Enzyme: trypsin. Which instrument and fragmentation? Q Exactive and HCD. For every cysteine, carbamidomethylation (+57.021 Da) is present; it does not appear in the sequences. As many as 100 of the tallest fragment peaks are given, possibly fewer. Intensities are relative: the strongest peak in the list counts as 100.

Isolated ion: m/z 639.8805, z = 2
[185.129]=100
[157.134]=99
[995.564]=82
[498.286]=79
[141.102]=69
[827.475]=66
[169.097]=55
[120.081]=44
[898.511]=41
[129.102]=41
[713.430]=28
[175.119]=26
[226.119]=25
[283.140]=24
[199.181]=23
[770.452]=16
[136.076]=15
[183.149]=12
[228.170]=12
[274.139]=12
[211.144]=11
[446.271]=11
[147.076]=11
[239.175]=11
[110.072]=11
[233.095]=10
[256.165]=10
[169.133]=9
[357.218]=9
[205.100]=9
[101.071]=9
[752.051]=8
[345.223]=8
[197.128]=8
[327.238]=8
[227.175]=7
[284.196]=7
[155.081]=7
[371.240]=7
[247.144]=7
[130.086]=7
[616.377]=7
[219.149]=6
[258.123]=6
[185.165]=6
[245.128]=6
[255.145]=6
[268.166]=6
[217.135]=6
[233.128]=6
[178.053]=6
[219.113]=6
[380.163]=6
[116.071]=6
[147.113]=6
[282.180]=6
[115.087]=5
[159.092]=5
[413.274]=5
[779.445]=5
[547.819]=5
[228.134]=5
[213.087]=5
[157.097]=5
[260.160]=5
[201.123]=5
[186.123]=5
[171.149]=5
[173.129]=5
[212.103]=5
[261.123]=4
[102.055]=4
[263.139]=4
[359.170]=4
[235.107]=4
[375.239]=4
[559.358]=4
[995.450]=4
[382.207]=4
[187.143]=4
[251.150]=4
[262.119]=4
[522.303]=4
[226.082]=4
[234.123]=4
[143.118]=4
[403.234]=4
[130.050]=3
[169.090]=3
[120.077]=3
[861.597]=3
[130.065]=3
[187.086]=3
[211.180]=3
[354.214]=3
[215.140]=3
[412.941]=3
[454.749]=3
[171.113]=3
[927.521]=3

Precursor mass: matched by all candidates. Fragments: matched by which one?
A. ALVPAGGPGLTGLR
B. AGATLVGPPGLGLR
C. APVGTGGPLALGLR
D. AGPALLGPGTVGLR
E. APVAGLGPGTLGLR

Answer A: ALVPAGGPGLTGLR. Number of matched b and y ions: 15 for A, 2 for B, 4 for C, 3 for D and 9 for E.

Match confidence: very high
Peak labels: 141.102 [int PA-CO] | 143.118 [int GL-CO] | 155.081 [int GP] | 157.134 [a_2] | 169.097 [int PA] | 169.133 [int VP-CO] | 171.113 [int GL] | 175.119 [y_1] | 185.129 [b_2] | 187.143 [int LT-CO] | 197.128 [int VP] | 212.103 [int GGP] | 215.140 [int LT] | 226.119 [int PAG] | 268.166 [int VPA] | 283.140 [int PAGG] | 284.196 [b_3] | 345.223 [y_3] | 357.218 [y_7^2] | 446.271 [y_4] | 498.286 [y_11^2] | 547.819 [y_12^2] | 559.358 [y_5] | 616.377 [y_6] | 713.430 [y_7] | 770.452 [y_8] | 827.475 [y_9] | 898.511 [y_10] | 995.564 [y_11]